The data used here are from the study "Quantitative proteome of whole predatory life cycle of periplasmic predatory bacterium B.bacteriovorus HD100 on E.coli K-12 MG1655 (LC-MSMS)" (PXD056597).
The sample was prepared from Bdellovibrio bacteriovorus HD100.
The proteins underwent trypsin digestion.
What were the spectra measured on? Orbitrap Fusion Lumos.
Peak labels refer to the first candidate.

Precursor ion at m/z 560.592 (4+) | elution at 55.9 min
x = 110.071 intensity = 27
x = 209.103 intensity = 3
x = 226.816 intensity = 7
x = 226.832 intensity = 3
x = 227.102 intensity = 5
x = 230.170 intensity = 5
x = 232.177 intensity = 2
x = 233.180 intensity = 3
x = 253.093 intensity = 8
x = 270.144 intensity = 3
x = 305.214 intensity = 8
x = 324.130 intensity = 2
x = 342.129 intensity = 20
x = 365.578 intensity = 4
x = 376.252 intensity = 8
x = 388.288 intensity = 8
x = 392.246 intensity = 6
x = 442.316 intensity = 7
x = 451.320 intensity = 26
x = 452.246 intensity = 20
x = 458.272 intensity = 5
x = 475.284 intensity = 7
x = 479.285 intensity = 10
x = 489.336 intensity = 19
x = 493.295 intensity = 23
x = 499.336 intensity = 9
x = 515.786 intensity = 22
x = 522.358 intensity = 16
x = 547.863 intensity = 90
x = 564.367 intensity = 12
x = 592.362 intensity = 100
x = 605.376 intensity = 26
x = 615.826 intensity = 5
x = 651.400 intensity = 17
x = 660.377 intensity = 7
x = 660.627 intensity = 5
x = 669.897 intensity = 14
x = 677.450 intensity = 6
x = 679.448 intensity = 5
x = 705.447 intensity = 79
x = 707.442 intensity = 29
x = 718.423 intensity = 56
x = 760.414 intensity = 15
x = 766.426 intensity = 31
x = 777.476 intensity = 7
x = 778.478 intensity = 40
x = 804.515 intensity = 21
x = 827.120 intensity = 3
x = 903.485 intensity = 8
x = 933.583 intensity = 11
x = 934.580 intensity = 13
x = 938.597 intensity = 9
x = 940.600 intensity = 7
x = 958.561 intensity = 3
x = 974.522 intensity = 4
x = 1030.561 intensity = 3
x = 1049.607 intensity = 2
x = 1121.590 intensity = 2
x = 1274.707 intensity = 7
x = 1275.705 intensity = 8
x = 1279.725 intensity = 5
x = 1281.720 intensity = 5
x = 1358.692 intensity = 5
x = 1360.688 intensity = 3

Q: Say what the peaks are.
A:
mz,ion
227.102,PE internal
305.214,whole tag
342.129,PED internal
365.578,y4+++
392.246,b1+
442.316,y2++
451.320,y1+
475.284,b2-H2O+
479.285,y7+++
493.295,b2+
499.336,y3++
547.863,y4++
564.367,a3+
592.362,b3+
605.376,y5++
669.897,y6++
677.450,a4+
705.447,b4+
718.423,y7++
804.515,b5+

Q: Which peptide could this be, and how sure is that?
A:
1. (tmtpro)-STVIVPEDPNK(tmtpro)K(tmtpro) (0.99)
Probably co-isolated: (tmtpro)-ALAFAHDEAK(tmtpro) (3+), giving b2+ 489.336, y2+ 522.358, y3+ 651.400, b4+ 707.442, y4+ 766.426, b5+ 778.478, y5+ 903.485, y6+ 974.522, b7+ 1030.561, y7+ 1121.590